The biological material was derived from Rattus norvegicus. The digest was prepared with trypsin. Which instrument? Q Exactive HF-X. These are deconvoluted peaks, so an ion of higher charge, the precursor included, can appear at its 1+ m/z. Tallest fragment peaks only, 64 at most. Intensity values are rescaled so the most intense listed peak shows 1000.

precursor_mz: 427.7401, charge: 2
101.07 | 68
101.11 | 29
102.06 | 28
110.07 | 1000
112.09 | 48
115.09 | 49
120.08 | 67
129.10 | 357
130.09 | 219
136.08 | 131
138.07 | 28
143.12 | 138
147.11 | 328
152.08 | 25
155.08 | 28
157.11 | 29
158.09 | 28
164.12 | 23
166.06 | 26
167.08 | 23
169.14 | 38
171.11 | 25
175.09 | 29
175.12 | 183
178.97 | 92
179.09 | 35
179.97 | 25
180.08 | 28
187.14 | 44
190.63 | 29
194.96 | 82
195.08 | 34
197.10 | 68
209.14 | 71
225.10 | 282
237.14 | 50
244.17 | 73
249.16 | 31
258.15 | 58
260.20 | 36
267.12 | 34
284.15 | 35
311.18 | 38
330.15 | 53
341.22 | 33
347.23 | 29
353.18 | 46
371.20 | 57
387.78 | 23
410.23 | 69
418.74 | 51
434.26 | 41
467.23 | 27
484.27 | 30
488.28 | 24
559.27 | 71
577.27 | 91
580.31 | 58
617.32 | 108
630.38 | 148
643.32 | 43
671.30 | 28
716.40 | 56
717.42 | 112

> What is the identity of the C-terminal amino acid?
It is lysine (K).

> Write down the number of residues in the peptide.
It contains 8 residues.

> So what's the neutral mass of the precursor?
A neutral mass of 853.466 Da follows from (m/z − 1.00728) × 2.

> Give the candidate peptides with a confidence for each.
#1 HSPVSSIK - 99%

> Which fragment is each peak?
147.11 y1; 260.20 y2; 347.23 y3; 434.26 y4; 630.38 y6; 717.42 y7; 225.10 b2; 129.10 y1-H2O; 130.09 y1-NH3; 577.27 b6-H2O; 197.10 a2; 418.74 precursor-H2O^2; 484.27 int(PVSSI); 101.11 Imm-K; 110.07 Imm-H

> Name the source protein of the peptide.
Ankyrin 2 (Ank2, F1M5N3), residues 1846 to 1853 (other genes whose proteins hold it: 1).

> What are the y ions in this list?
y1, y2, y3, y4, y6 and y7.

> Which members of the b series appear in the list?
b2.